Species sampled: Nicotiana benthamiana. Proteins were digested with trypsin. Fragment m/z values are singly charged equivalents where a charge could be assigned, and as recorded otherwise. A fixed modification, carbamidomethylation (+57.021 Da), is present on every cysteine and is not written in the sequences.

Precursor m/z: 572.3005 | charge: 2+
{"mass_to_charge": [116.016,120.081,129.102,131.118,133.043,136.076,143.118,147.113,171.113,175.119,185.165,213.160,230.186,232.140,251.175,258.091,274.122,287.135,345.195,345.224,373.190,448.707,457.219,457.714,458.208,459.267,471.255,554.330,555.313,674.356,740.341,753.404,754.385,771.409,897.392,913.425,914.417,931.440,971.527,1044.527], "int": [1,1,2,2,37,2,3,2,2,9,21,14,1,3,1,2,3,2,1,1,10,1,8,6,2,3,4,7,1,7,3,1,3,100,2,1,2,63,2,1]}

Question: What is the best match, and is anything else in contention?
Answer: VLCPTNNIGR, confident

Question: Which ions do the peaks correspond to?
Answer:
| m/z | ion |
|---|---|
| 771.409 | y7 |
| 931.440 | y8 |
| 133.043 | Imm-C(cam) |
| 185.165 | a2 |
| 213.160 | b2 |
| 373.190 | b3 |
| 175.119 | y1 |
| 457.219 | y8-H2O^2 |
| 674.356 | y6 |
| 457.714 | y8-NH3^2 |
| 459.267 | y4 |
| 232.140 | y2 |
| 274.122 | internal LC |
| 143.118 | internal IG-CO |
| 754.385 | y7-NH3 |
| 171.113 | internal IG |
| 914.417 | y8-NH3 |
| 258.091 | internal CP |
| 1044.527 | y9 |
| 753.404 | y7-H2O |
| 345.195 | a3 |
| 345.224 | y3 |
| 913.425 | y8-H2O |

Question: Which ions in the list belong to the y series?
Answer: y1, y2, y3, y4, y6, y7, y8 and y9.